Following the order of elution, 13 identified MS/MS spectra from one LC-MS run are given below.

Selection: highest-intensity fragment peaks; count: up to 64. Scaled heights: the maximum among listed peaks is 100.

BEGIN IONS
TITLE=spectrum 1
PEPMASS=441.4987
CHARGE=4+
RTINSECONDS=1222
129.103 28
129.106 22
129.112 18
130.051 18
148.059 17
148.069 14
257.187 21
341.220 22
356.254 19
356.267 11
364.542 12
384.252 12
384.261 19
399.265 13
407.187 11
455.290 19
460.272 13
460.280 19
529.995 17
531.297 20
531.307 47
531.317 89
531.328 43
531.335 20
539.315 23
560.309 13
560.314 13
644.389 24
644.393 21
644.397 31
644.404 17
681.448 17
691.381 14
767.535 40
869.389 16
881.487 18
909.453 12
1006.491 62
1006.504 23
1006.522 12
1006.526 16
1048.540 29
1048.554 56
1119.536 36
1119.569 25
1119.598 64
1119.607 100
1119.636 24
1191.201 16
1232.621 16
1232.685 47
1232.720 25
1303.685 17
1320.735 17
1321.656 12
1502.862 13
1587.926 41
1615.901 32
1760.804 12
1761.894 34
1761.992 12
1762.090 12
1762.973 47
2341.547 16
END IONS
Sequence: IPKDYKTMAALAKAIE (probable, 90%)
Chemical formula: C80H135N19O23S
Protein: cAMP-dependent protein kinase type I-alpha regulatory subunit (PRKAR1A, P10644)
Residues whose order the peaks leave open: I1-A9, K13-A14
Interpreted peaks: 130.051 -> y1-18; 148.059 -> y1; 384.261 -> int ALAK; 460.280 -> y4; 531.317 -> y5; 539.315 -> b15^3; 644.397 -> y6; 1048.554 -> b9; 1119.598 -> b10; 1232.685 -> b11; 1303.685 -> b12; 1502.862 -> b14; 1587.926 -> a15; 1615.901 -> b15; 1762.973 -> p

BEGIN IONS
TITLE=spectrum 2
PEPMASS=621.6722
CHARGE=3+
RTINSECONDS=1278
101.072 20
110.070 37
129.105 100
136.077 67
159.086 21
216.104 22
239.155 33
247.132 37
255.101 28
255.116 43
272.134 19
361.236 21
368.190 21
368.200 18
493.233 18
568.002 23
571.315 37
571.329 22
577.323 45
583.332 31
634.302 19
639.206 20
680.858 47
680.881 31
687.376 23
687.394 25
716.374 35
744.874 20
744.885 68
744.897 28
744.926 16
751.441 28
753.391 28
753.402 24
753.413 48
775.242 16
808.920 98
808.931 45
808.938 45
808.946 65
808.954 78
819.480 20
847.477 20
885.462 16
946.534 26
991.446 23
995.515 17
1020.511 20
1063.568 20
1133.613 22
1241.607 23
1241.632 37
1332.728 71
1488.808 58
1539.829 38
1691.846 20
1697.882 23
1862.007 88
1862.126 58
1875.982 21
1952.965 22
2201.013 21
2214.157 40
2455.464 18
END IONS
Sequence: DRLVLSYVREEAGKLD (probable, 90%)
Chemical formula: C81H135N23O27
Protein: Cation-independent mannose-6-phosphate receptor (IGF2R, P11717)
Residues whose order the peaks leave open: D1-R2, L3-Y7, R9-E11, L15-D16
Interpreted peaks: 136.077 -> imm. Y; 247.132 -> y2; 272.134 -> b2; 368.190 -> b3-17; 680.858 -> b11^2; 716.374 -> b12^2; 744.897 -> b13^2; 808.938 -> b14^2; 847.477 -> b7; 946.534 -> b8; 1488.808 -> b13

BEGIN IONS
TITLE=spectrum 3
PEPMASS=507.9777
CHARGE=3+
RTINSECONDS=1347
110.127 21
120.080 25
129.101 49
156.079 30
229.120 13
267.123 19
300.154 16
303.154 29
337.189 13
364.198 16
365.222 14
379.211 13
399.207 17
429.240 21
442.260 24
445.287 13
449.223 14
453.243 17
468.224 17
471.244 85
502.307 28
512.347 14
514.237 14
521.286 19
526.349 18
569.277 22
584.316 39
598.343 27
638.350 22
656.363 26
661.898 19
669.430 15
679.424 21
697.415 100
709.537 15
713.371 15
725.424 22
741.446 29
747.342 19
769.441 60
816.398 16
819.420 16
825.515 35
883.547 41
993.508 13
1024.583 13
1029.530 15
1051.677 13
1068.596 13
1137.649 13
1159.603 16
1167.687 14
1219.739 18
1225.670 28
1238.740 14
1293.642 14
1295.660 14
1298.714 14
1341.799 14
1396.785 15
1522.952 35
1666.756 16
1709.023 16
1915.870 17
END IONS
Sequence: KAVELGVKLLPAFH (probable, 90%)
Chemical formula: C73H120N18O17
Protein: Mannosyl-oligosaccharide 1,2-alpha-mannosidase IA (MAN1A1, P33908)
Residues whose order the peaks leave open: K1-A2, V3-V7, P11-F13
Interpreted peaks: 120.080 -> imm. F; 156.079 -> y1; 300.154 -> int AVE; 471.244 -> y4; 502.307 -> p-17^3; 526.349 -> b10^2; 584.316 -> y5; 661.898 -> y12^2; 669.430 -> a7; 679.424 -> b7-18; 697.415 -> b7; 825.515 -> b8; 1051.677 -> b10

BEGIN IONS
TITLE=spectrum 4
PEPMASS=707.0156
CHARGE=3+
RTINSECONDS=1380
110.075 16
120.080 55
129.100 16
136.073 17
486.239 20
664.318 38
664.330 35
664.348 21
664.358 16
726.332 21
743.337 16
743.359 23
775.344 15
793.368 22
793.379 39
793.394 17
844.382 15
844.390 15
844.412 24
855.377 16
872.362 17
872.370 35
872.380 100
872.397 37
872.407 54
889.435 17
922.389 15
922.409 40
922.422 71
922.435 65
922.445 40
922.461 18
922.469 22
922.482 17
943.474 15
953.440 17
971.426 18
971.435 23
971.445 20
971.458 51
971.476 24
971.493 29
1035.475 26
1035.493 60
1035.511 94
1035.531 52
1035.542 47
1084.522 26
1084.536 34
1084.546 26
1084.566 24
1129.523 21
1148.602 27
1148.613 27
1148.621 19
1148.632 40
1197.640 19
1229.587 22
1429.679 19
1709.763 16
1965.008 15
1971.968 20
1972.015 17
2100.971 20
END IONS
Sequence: QSRENQEVILEEVRDFQ (probable, 90%)
Chemical formula: C89H143N27O33
Protein: Sortilin-related receptor (SORL1, Q92673)
Residues whose order the peaks leave open: S2-Q6, V13-Q17
Interpreted peaks: 120.080 -> imm. F; 486.239 -> b8^2; 664.330 -> y16^3; 664.348 -> y5; 743.337 -> b6; 793.379 -> y6; 844.390 -> a7; 872.380 -> b7; 922.422 -> y7; 943.474 -> y15-18^2; 953.440 -> b8-18; 971.458 -> b8; 1035.511 -> y8; 1084.536 -> b9; 1148.602 -> y9; 1197.640 -> b10

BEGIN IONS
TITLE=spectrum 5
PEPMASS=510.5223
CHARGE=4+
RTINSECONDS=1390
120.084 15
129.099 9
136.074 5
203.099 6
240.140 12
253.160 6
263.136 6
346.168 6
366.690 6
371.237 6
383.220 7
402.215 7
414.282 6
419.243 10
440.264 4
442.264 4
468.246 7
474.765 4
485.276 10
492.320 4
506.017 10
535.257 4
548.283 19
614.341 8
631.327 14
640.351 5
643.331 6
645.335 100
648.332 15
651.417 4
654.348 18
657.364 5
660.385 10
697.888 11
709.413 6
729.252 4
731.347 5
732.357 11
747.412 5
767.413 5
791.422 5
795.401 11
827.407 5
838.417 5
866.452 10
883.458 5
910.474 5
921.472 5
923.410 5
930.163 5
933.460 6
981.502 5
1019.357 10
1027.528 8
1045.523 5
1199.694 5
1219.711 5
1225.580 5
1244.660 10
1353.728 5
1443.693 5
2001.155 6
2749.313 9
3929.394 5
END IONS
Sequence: KELNYFAKALESPERPF (confident, 99%)
Chemical formula: C95H143N23O27
Protein: Phosphoglycerate kinase 1 (PGK1, P00558)
Residues whose order the peaks leave open: K1-N4, A9-E11, P16-F17
Interpreted peaks: 136.074 -> imm. Y; 263.136 -> y2; 366.690 -> y6^2; 402.215 -> y3-17; 419.243 -> y3; 442.264 -> int KALE; 468.246 -> b4-17; 485.276 -> b4; 506.017 -> p-18^4; 548.283 -> y4; 645.335 -> y5; 648.332 -> b5; 654.348 -> b11^2; 732.357 -> y6; 795.401 -> b6; 866.452 -> b7; 1027.528 -> y9-18; 1045.523 -> y9; 1244.660 -> y11

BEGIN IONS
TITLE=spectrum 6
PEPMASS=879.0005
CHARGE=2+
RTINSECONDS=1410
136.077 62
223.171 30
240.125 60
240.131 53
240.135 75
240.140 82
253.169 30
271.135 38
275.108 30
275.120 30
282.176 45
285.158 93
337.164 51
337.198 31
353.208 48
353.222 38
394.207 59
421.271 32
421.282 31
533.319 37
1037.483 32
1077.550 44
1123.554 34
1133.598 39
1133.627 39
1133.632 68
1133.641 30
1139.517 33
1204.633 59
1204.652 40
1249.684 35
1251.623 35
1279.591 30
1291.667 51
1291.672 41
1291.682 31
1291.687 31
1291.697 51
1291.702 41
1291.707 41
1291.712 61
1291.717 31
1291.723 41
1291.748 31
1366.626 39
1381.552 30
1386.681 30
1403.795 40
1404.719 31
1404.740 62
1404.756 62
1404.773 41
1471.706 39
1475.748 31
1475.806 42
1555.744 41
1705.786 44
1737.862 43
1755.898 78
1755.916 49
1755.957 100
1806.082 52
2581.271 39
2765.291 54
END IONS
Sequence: LPAALSATEIEKSISAR (probable, 90%)
Chemical formula: C76H133N21O26
Protein: Tumor necrosis factor receptor superfamily member 17 (TNFRSF17, Q02223)
Residues whose order the peaks leave open: L1-A3, T8-R17
Interpreted peaks: 353.222 -> b4; 1133.627 -> y10; 1204.652 -> y11; 1291.687 -> y12; 1404.773 -> y13; 1475.806 -> y14

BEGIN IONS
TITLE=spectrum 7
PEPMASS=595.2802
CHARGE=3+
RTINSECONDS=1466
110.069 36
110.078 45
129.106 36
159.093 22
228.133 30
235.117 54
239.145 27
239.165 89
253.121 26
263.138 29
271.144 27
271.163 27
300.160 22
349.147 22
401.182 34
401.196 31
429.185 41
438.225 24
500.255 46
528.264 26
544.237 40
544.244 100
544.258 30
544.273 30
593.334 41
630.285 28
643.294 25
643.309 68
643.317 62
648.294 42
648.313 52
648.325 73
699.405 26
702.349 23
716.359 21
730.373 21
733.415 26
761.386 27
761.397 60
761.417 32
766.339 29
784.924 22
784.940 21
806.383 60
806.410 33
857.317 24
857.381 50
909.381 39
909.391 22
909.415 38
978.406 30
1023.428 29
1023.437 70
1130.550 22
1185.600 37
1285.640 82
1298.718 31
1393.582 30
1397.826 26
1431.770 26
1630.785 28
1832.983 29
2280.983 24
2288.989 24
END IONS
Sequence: NGKSNFLNCYVSGFHP (probable, 90%)
Chemical formula: C80H114N22O23S
Protein: Beta-2-microglobulin (B2M, P61769)
Residues whose order the peaks leave open: N1-F6, S12-F14, H15-P16
Interpreted peaks: 110.069 -> imm. H; 235.117 -> y2-18; 438.225 -> b8^2; 544.258 -> y5; 643.317 -> y6; 648.313 -> b6; 761.397 -> b7; 766.339 -> b14^2; 806.383 -> y7; 909.391 -> y8; 1023.437 -> y9

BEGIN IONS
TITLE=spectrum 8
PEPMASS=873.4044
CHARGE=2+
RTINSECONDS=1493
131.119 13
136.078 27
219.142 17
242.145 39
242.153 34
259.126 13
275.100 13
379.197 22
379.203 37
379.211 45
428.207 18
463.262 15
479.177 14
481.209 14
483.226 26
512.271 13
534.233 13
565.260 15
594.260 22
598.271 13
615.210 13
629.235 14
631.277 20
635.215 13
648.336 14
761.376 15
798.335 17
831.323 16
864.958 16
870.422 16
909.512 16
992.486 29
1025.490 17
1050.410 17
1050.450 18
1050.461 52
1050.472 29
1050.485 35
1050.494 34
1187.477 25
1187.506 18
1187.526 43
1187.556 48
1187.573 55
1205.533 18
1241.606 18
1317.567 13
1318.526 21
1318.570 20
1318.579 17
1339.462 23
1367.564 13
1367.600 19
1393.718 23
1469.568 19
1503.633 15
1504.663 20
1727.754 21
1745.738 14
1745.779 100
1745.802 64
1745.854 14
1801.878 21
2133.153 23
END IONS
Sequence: LQWMHGCELGPDGRF (probable, 90%)
Chemical formula: C77H112N22O21S2
Protein: HLA class I histocompatibility antigen, alpha chain E (HLA-E, P13747)
Residues whose order the peaks leave open: L1-Q2, G6-D12, G13-F15
Interpreted peaks: 242.153 -> b2; 379.211 -> y3; 594.260 -> y11^2; 631.277 -> y6-17; 1050.472 -> y10; 1187.526 -> y11; 1318.570 -> y12; 1367.600 -> b12; 1504.663 -> y13; 1745.802 -> p

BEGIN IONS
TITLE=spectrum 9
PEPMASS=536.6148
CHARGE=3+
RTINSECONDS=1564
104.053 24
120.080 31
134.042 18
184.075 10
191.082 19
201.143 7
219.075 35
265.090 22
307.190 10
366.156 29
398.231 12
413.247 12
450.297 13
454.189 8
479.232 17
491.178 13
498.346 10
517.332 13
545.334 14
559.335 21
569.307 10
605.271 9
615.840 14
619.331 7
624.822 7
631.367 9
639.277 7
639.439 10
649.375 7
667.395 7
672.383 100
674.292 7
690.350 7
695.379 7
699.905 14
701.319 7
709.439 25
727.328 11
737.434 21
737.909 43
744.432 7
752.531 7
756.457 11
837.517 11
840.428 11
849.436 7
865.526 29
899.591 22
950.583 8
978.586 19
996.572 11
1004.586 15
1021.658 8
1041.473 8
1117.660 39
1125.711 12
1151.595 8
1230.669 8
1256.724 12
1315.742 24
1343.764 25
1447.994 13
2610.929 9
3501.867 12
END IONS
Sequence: SMFLKGARLIPEMD (probable, 90%)
Chemical formula: C71H118N18O20S2
Protein: Hypoxia up-regulated protein 1 (HYOU1, Q9Y4L1)
Residues whose order the peaks leave open: S1-M2, K5-L9, P11-E12
Interpreted peaks: 104.053 -> imm. M; 120.080 -> imm. F; 191.082 -> a2; 265.090 -> y2; 366.156 -> b3; 479.232 -> b4; 491.178 -> y4; 559.335 -> b10^2; 672.383 -> b12^2; 695.379 -> y12^2; 737.909 -> b13^2; 1004.586 -> b9; 1117.660 -> b10; 1343.764 -> b12

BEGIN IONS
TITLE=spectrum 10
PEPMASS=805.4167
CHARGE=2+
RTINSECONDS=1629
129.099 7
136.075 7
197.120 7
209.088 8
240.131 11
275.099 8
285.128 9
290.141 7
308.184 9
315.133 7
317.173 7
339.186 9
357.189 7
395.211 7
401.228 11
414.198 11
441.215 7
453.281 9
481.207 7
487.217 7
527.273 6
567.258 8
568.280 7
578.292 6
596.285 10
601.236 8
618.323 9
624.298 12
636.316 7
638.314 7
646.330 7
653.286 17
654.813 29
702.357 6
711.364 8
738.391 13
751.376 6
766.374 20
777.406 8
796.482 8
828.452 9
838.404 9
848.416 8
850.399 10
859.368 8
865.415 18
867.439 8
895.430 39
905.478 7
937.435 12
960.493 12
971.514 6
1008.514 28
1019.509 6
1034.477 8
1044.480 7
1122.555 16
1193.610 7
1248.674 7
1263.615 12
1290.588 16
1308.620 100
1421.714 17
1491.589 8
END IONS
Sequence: GSLNSHGLELNADILG (confident, 99%)
Chemical formula: C68H112N20O25
Protein: Apolipoprotein B-100 (APOB, P04114)
Residues whose order the peaks leave open: G1-H6, G7-L8, L15-G16
Interpreted peaks: 240.131 -> b3-18; 414.198 -> int LNAD; 441.215 -> b5-18; 596.285 -> b6; 654.813 -> b13^2; 702.357 -> b14-18^2; 711.364 -> b14^2; 738.391 -> a8; 766.374 -> b8; 867.439 -> a9; 895.430 -> b9; 1008.514 -> b10; 1122.555 -> b11; 1193.610 -> b12; 1290.588 -> b13-18; 1308.620 -> b13; 1421.714 -> b14

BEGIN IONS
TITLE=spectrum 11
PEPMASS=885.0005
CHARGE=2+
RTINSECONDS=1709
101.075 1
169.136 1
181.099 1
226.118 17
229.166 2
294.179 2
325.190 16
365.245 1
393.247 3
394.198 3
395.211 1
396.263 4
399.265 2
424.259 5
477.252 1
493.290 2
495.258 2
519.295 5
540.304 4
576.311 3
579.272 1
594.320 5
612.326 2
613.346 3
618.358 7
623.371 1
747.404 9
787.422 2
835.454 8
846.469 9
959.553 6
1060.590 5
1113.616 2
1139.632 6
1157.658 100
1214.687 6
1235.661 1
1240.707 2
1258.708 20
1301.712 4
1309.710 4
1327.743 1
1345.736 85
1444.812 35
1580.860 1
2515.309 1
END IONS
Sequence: VPQVSTPTLVEVSRSLG (confident, 99%)
Chemical formula: C77H133N21O26
Protein: Albumin (ALB, P02769)
Residues whose order the peaks leave open: P2-Q3, S13-S15, L16-G17
Interpreted peaks: 169.136 -> a2; 226.118 -> int PQ; 325.190 -> b3; 396.263 -> a4; 424.259 -> b4; 519.295 -> y5; 540.304 -> int PTLVE; 594.320 -> b6-18; 612.326 -> b6; 618.358 -> y6; 747.404 -> y7; 835.454 -> y16^2; 846.469 -> y8; 959.553 -> y9; 1060.590 -> y10; 1139.632 -> y11-18; 1157.658 -> y11; 1240.707 -> y12-18; 1258.708 -> y12; 1327.743 -> y13-18; 1345.736 -> y13; 1444.812 -> y14; 1580.860 -> b15

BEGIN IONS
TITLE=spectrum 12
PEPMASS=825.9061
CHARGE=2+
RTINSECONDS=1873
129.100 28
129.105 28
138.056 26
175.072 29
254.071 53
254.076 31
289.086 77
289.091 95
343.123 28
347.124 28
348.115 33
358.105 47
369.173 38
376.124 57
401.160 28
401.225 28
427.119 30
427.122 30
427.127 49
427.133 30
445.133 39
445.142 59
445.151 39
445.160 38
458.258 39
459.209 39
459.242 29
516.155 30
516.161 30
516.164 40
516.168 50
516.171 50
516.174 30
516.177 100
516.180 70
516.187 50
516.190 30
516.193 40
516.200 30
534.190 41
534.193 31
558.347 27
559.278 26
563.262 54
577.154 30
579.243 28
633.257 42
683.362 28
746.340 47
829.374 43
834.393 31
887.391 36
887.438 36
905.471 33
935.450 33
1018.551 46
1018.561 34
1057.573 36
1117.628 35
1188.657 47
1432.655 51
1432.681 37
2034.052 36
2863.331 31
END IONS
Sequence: (ac)-MDSSAVITQISKEEA (confident, 99%)
Chemical formula: C68H115N17O28S
Protein: Carboxy-terminal domain RNA polymerase II polypeptide A small phosphatase 1 (CTDSP1, Q9GZU7)
Residues whose order the peaks leave open: M1-D2, T8-I10, S11-E13, E14-A15
Interpreted peaks: 289.086 -> b2; 358.105 -> b3-18; 376.124 -> b3; 445.142 -> b4-18; 459.209 -> y4-17; 516.177 -> b5-18; 534.190 -> b5; 563.262 -> y5; 633.257 -> b6; 746.340 -> b7; 829.374 -> b8-18; 887.438 -> y8-18; 905.471 -> y8; 1018.551 -> y9; 1117.628 -> y10; 1188.657 -> y11; 1432.681 -> b13

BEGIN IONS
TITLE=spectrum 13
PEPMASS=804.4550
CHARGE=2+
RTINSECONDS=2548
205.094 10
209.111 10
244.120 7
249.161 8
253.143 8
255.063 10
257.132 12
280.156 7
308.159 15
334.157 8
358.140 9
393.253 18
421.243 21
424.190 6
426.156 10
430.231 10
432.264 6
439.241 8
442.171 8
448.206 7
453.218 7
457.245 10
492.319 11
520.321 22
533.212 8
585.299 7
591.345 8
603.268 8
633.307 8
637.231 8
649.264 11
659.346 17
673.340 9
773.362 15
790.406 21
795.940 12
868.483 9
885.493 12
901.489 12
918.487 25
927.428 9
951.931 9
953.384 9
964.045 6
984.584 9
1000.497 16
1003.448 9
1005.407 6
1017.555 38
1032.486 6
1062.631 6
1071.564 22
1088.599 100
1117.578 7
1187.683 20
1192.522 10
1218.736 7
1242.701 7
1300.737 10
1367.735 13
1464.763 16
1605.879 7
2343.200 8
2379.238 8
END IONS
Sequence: (pyro)-QPVLVAVKMLRADAN (confident, 99%)
Chemical formula: C71H122N20O20S
Protein: Discoidin domain-containing receptor 2 (DDR2, Q16832)
Residues whose order the peaks leave open: Q1-V3, K8-M9, A12-N15
Interpreted peaks: 308.159 -> b3; 421.243 -> b4; 492.319 -> a5; 520.321 -> b5; 591.345 -> b6; 659.346 -> y6; 773.362 -> y7-17; 795.940 -> p-17^2; 918.487 -> y8; 1017.555 -> y9; 1062.631 -> b10; 1071.564 -> y10-17; 1088.599 -> y10; 1218.736 -> b11; 1300.737 -> y12

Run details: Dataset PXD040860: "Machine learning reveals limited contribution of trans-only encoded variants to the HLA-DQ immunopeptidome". The material is from Homo sapiens. Experimental condition: run type: fraction series; strain: IHW09013; material: HLA-homozygous B lymphoblastoid cells; medium: RPMI with 15% fetal bovine serum and sodium pyruvate; extract: HLA-DQ-bound peptides (SPVL3 antibody affinity eluate); fraction: RP-HPLC fraction 23. Keep in mind that nobody digested this sample with a protease before measuring it. Mass spectrometer used: TripleTOF 5600.